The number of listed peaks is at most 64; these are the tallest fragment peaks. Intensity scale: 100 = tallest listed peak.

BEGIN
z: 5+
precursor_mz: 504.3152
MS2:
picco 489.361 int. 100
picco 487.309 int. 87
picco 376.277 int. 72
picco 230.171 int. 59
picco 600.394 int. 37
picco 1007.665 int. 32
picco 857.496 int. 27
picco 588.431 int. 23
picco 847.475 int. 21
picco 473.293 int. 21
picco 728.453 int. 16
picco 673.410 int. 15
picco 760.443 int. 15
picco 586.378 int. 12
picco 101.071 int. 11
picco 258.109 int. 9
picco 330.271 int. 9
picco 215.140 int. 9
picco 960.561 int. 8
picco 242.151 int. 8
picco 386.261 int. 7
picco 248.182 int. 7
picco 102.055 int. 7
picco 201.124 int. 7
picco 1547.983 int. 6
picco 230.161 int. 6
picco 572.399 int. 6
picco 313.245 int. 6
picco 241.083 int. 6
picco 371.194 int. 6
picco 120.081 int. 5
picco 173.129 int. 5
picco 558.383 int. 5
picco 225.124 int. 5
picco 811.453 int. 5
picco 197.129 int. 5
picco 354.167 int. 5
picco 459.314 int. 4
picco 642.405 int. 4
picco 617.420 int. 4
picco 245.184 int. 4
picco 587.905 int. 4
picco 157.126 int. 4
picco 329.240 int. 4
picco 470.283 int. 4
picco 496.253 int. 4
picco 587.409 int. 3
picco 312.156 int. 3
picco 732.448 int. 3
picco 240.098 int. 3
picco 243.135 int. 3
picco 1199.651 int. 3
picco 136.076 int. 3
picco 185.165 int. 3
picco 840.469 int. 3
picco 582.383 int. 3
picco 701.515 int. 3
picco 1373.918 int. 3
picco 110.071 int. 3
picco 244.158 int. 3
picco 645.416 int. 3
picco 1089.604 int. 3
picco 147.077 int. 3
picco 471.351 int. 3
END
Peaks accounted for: 376.277 [y1 +K(tmt)], 489.361 [y2 +L], 245.184 [y2^2], 588.431 [y3 +V], 701.515 [y4 +L], 587.409 [y6^2 +K(tmt)D], 1373.918 [y8 +SI], 1547.983 [y10 +SS], 487.309 [b2 +K(tmt)E], 244.158 [b2^2], 600.394 [b3 +L], 728.453 [b4 +Q], 857.496 [b5 +E], 471.351 [y2-H2O], 470.283 [b2-NH3], 582.383 [b3-H2O], 840.469 [b5-NH3], 330.271 [a1], 459.314 [a2], 572.399 [a3], 173.129 [internal-LS-CO], 201.124 [internal-LS], 215.140 [internal-EL-CO], 225.124 [internal-EL-H2O], 240.098 [internal-QE-H2O], 242.151 [internal-LQ], 243.135 [internal-EL], 258.109 [internal-QE], 371.194 [internal-ELQ], 473.293 [internal-K(tmt)D], 558.383 [internal-SIK(tmt)], 586.378 [internal-IK(tmt)D], 645.416 [internal-SSIK(tmt)], 673.410 [internal-SIK(tmt)D], 101.071 [Q immonium], 102.055 [E immonium], 230.171 [cleaved tag]
Possible sequences:
1. K(tmt)ELQELSSSIK(tmt)DLVLK(tmt) (prob. 80%)
2. (tmt)-KELQELSSSIK(tmt)DLVLK(tmt) (prob. 20%)
Protein match: E3 UFM1-protein ligase 1 (UFL1, O94874)
Location: 770-785
Taxon: Homo sapiens
Measured neutral mass: 2516.540 Da

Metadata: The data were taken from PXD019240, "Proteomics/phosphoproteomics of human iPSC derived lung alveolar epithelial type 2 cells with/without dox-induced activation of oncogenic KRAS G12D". The sample comes from Homo sapiens. Sample details: strain: iPSC line with NKX2-1 GFP and SFTPC tdTomato reporters; material: iPSC-derived alveolar epithelial type 2 cells; genotype: doxycycline-inducible KRAS G12D in AAVS1; extract: whole proteome; tmt mix: doxycycline vs vehicle. Protein cleavage by trypsin. Instrument: Q Exactive HF-X. Charge deconvolution was applied to those fragments whose charge was readable.